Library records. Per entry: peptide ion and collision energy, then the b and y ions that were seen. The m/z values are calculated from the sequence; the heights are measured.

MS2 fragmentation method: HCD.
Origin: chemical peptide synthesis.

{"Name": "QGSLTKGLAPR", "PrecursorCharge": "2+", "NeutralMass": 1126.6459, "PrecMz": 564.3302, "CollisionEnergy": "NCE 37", "data": [[175.119, 150, "y(1)"], [186.087, 130, "b(2)"], [272.172, 180, "y(2)"], [273.119, 110, "b(3)"], [321.208, 70, "y(6)^2+"], [343.209, 190, "y(3)"], [371.732, 60, "y(7)^2+"], [386.203, 20, "b(4)"], [428.274, 40, "y(8)^2+"], [456.293, 110, "y(4)"], [471.790, 50, "y(9)^2+"], [500.301, 80, "y(10)^2+"], [513.314, 999, "y(5)"], [641.409, 549, "y(6)"], [742.457, 609, "y(7)"], [785.452, 20, "b(8)"], [855.541, 140, "y(8)"], [942.573, 180, "y(9)"], [999.595, 120, "y(10)"]]}

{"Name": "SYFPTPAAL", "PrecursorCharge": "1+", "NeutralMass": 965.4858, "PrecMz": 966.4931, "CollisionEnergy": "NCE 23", "data": [[251.103, 30, "b(2)"], [371.229, 639, "y(4)"], [398.171, 100, "b(3)"], [472.277, 10, "y(5)"], [495.224, 20, "b(4)"], [569.329, 999, "y(6)"], [596.271, 110, "b(5)"], [693.324, 10, "b(6)"], [716.398, 270, "y(7)"], [764.361, 120, "b(7)"], [835.398, 230, "b(8)"]]}

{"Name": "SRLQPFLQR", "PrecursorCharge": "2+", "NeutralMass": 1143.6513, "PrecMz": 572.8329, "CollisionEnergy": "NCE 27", "data": [[175.119, 666, "y(1)"], [485.283, 333, "b(4)"], [660.383, 999, "y(5)"], [901.525, 333, "y(7)"], [970.547, 666, "b(8)"]]}